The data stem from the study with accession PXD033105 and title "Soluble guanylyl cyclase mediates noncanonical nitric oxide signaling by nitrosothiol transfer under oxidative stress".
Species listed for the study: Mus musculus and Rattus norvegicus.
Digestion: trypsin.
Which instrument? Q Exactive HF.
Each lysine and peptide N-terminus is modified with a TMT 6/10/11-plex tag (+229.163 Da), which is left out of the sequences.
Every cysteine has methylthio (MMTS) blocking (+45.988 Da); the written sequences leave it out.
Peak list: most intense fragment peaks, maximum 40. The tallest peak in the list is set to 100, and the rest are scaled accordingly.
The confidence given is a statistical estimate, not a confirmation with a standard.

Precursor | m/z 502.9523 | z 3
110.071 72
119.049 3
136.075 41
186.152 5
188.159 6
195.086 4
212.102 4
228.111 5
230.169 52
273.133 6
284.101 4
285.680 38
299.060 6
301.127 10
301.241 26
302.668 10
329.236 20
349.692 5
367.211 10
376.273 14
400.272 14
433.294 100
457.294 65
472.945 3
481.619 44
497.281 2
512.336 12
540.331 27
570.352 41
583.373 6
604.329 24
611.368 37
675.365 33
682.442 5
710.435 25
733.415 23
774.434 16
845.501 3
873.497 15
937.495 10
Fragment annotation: 110.071 [H immonium] | 136.075 [Y immonium] | 195.086 [int(HG)] | 230.169 [whole tag] | 273.133 [int(YH-CO)] | 285.680 [y3^2+] | 301.127 [int(YH)] | 301.241 [a1] | 329.236 [b1] | 367.211 [y4^2+] | 376.273 [y1] | 400.272 [b2] | 433.294 [y2] | 457.294 [b3] | 481.619 [precursor-CH4SO^3+] | 497.281 [precursor-NH3^3+] | 540.331 [b4-CH4SO] | 570.352 [y3] | 604.329 [b4] | 611.368 [b5-CH4SO] | 675.365 [b5] | 710.435 [b6-CH4SO] | 733.415 [y4] | 774.434 [b6] | 873.497 [b7-CH4SO] | 937.495 [b7]
Sequence: VAGM(ox)AVYHGK
How sure: near certain
Modifications: oxidation on M4 | Calculated monoisotopic mass: 1505.8430 Da | Mass error: -5.3 ppm | Share of listed intensity explained: 91% | Bonds covered: 9 of 9 | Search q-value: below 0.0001 | Stretches of unproven order: none